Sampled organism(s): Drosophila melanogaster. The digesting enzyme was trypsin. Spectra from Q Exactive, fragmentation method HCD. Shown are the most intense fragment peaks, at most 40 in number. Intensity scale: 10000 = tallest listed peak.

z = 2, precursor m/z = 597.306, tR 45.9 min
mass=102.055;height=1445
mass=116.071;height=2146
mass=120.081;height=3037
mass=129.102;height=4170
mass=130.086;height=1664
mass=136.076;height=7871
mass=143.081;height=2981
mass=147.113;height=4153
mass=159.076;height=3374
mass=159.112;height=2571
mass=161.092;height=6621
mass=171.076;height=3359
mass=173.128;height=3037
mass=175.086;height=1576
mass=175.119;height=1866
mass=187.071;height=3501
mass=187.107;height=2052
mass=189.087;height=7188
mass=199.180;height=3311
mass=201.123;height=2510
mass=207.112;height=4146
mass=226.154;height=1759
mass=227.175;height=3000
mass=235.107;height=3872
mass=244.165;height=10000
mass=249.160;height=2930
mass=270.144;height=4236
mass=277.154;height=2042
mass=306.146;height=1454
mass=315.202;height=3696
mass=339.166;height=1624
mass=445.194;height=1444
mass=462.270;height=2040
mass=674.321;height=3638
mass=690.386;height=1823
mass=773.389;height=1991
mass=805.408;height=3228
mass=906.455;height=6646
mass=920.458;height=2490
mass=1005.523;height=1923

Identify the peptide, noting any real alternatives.
#1 TSVTDVEFAPK - almost certain, 99%

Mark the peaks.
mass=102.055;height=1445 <imm E>
mass=116.071;height=2146 <none>
mass=120.081;height=3037 <imm F>
mass=129.102;height=4170 <y(1)-H2O>
mass=130.086;height=1664 <y(1)-NH3>
mass=136.076;height=7871 <none>
mass=143.081;height=2981 <none>
mass=147.113;height=4153 <y(1)>
mass=159.076;height=3374 <none>
mass=159.112;height=2571 <SV-CO internal>
mass=161.092;height=6621 <a(2)>
mass=171.076;height=3359 <b(2)-H2O>
mass=173.128;height=3037 <VT-CO internal>
mass=175.086;height=1576 <none>
mass=175.119;height=1866 <none>
mass=187.071;height=3501 <none>
mass=187.107;height=2052 <SV internal>
mass=189.087;height=7188 <b(2)>
mass=199.180;height=3311 <none>
mass=201.123;height=2510 <VT internal>
mass=207.112;height=4146 <none>
mass=226.154;height=1759 <y(2)-H2O>
mass=227.175;height=3000 <none>
mass=235.107;height=3872 <none>
mass=244.165;height=10000 <y(2)>
mass=249.160;height=2930 <none>
mass=270.144;height=4236 <b(3)-H2O>
mass=277.154;height=2042 <none>
mass=306.146;height=1454 <none>
mass=315.202;height=3696 <y(3)>
mass=339.166;height=1624 <none>
mass=445.194;height=1444 <TDVE internal>
mass=462.270;height=2040 <y(4)>
mass=674.321;height=3638 <none>
mass=690.386;height=1823 <y(6)>
mass=773.389;height=1991 <none>
mass=805.408;height=3228 <y(7)>
mass=906.455;height=6646 <y(8)>
mass=920.458;height=2490 <none>
mass=1005.523;height=1923 <y(9)>

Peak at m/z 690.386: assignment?
The m/z 690.386 peak is y(6), meaning the last 6 residues (VEFAPK), charge 1+.

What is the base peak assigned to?
m/z 244.165 is assigned as y(2), that is, the last 2 residues (PK), charge 1+.

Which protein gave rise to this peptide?
Nucleoporin seh1 (Nup44A, Q7K2X8), residues 115 to 125.

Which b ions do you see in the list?
b2.